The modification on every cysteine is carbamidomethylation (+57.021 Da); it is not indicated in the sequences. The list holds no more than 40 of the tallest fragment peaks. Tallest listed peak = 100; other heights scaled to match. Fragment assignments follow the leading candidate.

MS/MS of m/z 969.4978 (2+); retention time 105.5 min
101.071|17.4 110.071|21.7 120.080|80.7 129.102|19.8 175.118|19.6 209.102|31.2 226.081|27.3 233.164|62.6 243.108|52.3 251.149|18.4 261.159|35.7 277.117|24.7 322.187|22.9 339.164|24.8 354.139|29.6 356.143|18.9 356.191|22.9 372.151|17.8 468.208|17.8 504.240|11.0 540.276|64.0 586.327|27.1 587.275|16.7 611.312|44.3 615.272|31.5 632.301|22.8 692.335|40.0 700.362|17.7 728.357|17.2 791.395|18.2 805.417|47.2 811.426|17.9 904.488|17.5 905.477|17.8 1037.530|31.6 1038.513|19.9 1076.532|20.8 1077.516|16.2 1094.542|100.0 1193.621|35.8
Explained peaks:
  540.28 y5
  611.31 y6
  811.43 y8
  1037.53 y10
  1094.54 y11
  1193.62 y12
  261.16 b2
  504.24 b4
  632.30 b5
  1076.53 y11-H2O
  615.27 b5-NH3
  728.36 b6-NH3
  233.16 a2
  209.10 internal AH
  243.11 internal NQ
  251.15 internal HI
  277.12 internal FE
  322.19 internal IAH
  354.14 internal ENQ-H2O
  356.19 internal NQL
  372.15 internal ENQ
  101.07 imm(Q)
  110.07 imm(H)
  120.08 imm(F)
Suggested sequence: LFENQLVGPESIAHIGDV
Posterior probability: 99%
Other candidates: none
Modifications: none; Mass error: -4.3 ppm; Matched intensity: 69%; Bonds covered: 9 of 17; Protein match: Adipocyte plasma membrane-associated protein (APMAP, Q9HDC9); Location: 94-111; Observed mass: 1936.981 Da; Residues whose order the peaks leave open: L1-F2, E3-N4, P9-E10, S11-I12, H14-V18

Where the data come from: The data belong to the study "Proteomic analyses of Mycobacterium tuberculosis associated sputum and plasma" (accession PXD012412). The study's record names Mycobacterium tuberculosis and Homo sapiens. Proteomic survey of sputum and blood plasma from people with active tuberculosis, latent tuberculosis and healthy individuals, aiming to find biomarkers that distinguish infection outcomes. Sample conditions: extract: FASP tryptic digest. Digestion: trypsin. The peptide ions were fragmented by HCD; the mass spectrometer was Q Exactive.